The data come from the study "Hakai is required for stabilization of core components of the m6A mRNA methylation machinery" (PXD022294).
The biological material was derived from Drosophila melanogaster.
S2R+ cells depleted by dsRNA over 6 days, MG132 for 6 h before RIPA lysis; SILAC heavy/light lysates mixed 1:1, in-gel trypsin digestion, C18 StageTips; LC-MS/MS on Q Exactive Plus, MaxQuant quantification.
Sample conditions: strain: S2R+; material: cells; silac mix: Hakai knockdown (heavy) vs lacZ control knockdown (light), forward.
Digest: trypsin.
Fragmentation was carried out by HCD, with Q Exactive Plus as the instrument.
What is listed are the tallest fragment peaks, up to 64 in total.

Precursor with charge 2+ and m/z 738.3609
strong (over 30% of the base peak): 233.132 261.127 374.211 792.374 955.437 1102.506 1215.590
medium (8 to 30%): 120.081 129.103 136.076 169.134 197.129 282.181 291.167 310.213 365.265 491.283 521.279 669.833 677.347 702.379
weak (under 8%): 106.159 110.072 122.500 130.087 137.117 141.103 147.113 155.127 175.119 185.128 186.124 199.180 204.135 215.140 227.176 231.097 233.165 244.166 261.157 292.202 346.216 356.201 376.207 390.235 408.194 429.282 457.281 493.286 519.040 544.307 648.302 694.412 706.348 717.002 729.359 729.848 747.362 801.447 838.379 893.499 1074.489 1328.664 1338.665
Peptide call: M(ox)LLFYDGETVSGK - secure, 99%
Modified residues: oxidation on M1
Chemical formula: C66H102N14O22S
Theoretical neutral mass: 1474.7014 Da
Precursor mass error: +4.0 ppm
Bonds covered: 11 of 12
Protein: Vacuolar protein sorting-associated protein 26 (Vps26, Q9W552)
Location: 36-48
Species: Drosophila melanogaster
Order not shown by the fragments: G7-E8
What each peak is: 147.113 = y1 +K; 204.135 = y2 +G; 291.167 = y3 +S; 390.235 = y4 +V; 491.283 = y5 +T; 677.347 = y7 +GE; 792.374 = y8 +D; 955.437 = y9 +Y; 1102.506 = y10 +F; 1215.590 = y11 +L; 1328.664 = y12 +L; 261.127 = b2 +M(ox)L; 374.211 = b3 +L; 521.279 = b4 +F; 129.103 = y1-H2O; 130.087 = y1-NH3; 186.124 = y2-H2O; 197.129 = b2-CH4SO; 310.213 = b3-CH4SO; 356.201 = b3-H2O; 457.281 = b4-CH4SO; 838.379 = b7-H2O; 233.132 = a2; 346.216 = a3; 493.286 = a4; 729.359 = prec-H2O^2+; 729.848 = prec-NH3^2+; 199.180 = int. LL-CO; 227.176 = int. LL; 231.097 = int. ET; 120.081 = imm(F); 136.076 = imm(Y)